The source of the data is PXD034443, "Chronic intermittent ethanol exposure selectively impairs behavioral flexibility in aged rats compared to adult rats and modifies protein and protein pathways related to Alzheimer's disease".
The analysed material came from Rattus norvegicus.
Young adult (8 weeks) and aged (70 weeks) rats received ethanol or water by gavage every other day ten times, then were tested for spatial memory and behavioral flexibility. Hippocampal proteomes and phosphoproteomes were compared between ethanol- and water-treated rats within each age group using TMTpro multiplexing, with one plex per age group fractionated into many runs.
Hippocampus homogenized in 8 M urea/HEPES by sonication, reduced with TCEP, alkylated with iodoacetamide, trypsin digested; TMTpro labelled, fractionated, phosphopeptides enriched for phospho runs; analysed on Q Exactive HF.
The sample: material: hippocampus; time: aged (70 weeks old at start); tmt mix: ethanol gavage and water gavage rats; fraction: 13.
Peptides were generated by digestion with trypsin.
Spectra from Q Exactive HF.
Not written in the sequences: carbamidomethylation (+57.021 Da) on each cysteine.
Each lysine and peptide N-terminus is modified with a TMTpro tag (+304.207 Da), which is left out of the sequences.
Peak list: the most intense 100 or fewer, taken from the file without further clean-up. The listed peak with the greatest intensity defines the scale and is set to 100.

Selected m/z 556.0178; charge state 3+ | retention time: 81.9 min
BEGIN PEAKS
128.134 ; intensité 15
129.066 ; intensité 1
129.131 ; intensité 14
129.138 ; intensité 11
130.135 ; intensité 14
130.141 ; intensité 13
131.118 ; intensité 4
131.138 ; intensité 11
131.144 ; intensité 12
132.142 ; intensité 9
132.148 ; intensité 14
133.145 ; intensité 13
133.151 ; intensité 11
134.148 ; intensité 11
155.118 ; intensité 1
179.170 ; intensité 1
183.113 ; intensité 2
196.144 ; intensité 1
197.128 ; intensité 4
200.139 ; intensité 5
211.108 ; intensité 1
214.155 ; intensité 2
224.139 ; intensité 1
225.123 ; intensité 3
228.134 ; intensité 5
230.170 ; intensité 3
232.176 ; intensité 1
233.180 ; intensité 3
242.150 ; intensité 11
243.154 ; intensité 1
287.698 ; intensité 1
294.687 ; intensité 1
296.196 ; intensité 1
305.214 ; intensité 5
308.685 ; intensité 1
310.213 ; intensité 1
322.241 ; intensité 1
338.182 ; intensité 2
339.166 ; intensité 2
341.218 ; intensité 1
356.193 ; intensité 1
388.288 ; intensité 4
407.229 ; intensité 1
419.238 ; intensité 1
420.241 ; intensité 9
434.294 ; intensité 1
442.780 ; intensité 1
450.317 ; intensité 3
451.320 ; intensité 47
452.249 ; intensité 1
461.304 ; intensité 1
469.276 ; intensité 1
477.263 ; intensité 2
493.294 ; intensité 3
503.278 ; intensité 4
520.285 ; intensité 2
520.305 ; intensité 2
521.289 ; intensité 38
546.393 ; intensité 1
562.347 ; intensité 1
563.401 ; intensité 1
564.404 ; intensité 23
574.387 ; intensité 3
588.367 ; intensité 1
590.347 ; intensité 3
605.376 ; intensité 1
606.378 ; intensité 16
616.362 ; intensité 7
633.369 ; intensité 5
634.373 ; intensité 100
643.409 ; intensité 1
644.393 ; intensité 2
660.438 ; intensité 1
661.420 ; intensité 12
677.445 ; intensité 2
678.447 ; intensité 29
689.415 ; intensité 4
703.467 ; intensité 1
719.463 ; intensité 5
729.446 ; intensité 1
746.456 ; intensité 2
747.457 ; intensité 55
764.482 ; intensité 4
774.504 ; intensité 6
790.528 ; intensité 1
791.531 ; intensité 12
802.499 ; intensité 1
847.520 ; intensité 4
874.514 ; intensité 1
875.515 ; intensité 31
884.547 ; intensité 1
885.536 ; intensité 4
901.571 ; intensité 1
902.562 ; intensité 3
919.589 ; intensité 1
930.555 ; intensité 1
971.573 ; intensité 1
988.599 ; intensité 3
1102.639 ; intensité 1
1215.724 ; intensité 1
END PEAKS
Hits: {"DTILQLNLK": "confident, 99%"}
PTMs: only the fixed ones
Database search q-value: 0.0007
Matched peaks: 128.134 (tag reporter); 129.131 (tag reporter); 129.138 (tag reporter); 130.135 (tag reporter); 130.141 (tag reporter); 131.138 (tag reporter); 131.144 (tag reporter); 132.142 (tag reporter); 132.148 (tag reporter); 133.145 (tag reporter); 133.151 (tag reporter); 134.148 (tag reporter); 200.139 (internal LN-CO); 214.155 (internal LQ-CO); 228.134 (internal LN); 242.150 (internal LQ); 243.154 (internal LQ+i); 305.214 (tag ion); 341.218 (internal LNL); 356.193 (internal QLN); 420.241 (b1); 434.294 (y1-NH3); 451.320 (y1); 469.276 (internal LQLN); 493.294 (a2); 503.278 (b2-H2O); 521.289 (b2); 546.393 (y2-H2O); 564.404 (y2); 606.378 (a3); 616.362 (b3-H2O); 634.373 (b3); 660.438 (y3-H2O); 661.420 (y3-NH3); 678.447 (y3); 719.463 (a4); 729.446 (b4-H2O); 747.457 (b4); 774.504 (y4-NH3); 791.531 (y4); 847.520 (a5); 875.515 (b5); 902.562 (y5-NH3); 919.589 (y5); 971.573 (b6-NH3); 988.599 (b6); 1102.639 (b7); 1215.724 (b8)